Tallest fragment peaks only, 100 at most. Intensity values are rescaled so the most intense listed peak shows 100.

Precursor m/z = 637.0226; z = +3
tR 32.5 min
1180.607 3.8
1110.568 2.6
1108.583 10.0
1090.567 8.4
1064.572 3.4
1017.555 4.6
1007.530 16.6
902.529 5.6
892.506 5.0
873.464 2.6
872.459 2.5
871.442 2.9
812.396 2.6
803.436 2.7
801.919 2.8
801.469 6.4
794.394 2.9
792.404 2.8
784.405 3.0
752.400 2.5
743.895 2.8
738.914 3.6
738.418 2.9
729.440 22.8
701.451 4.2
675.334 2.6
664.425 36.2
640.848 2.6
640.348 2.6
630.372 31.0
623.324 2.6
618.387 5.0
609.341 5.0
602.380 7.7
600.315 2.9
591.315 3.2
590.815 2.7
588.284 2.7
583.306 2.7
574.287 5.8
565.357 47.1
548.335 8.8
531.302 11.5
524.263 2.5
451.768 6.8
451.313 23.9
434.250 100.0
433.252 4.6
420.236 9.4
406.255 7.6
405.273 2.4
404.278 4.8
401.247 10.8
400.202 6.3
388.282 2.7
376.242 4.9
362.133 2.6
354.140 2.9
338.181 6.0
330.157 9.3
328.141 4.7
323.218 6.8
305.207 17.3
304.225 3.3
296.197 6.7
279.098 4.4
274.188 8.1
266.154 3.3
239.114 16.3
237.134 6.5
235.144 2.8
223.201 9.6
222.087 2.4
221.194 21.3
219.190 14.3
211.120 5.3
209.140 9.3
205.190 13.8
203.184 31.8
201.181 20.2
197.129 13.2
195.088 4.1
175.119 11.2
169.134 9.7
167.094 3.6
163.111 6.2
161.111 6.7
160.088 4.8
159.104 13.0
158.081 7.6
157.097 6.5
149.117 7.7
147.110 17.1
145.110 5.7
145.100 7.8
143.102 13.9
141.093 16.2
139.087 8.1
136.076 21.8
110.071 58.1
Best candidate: [iTRAQ8plex]-EPVVYDTHVNK[iTRAQ8plex]
Chance of being right: 0.99
Also possible: -
Molecular formula: C72[13C]14H137N21[15N]2O25; Calculated monoisotopic mass: 1908.0566 Da; Precursor error: -5.6 ppm; Explained intensity: 57%; Bonds covered: 10 of 10; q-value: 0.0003; Precursor neutral mass: 1908.046 Da; Order not shown by the fragments: none
Fragment assignments:
m/z 451.31: y1
m/z 565.36: y2
m/z 664.43: y3
m/z 801.47: y4
m/z 401.25: y4++
m/z 902.53: y5
m/z 451.77: y5++
m/z 1017.56: y6
m/z 1180.61: y7
m/z 590.82: y7++
m/z 640.35: y8++
m/z 738.42: y10++
m/z 434.25: b1
m/z 531.30: b2
m/z 630.37: b3
m/z 729.44: b4
m/z 892.51: b5
m/z 1007.53: b6
m/z 1108.58: b7
m/z 623.32: b8++
m/z 548.34: y2-NH3
m/z 1090.57: b7-H2O
m/z 406.26: a1
m/z 602.38: a3
m/z 169.13: int(PV-CO)
m/z 197.13: int(PV)
m/z 209.14: int(HV-CO)
m/z 237.13: int(HV)
m/z 239.11: int(TH)
m/z 279.10: int(YD)
m/z 296.20: int(PVV)
m/z 338.18: int(THV)
m/z 354.14: int(DTH)
m/z 574.29: int(PVVYD)
m/z 675.33: int(PVVYDT)
m/z 110.07: H immonium
m/z 136.08: Y immonium
m/z 591.32: y7++ iso1
m/z 640.85: y8++ iso1
m/z 738.91: y10++ iso1

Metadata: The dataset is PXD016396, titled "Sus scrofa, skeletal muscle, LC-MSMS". organism=Sus scrofa domesticus. The sample: run type: fraction series; strain: Duroc x Landrace x Large White crossbred; material: longissimus dorsi skeletal muscle; multiplexed diets: control (1.31% lysine), lysine deficiency (0.83% lysine), lysine rescue, pooled reference; fraction: 8. For digestion, trypsin was used. Peptides were fragmented with HCD and the spectra were recorded on Orbitrap Fusion.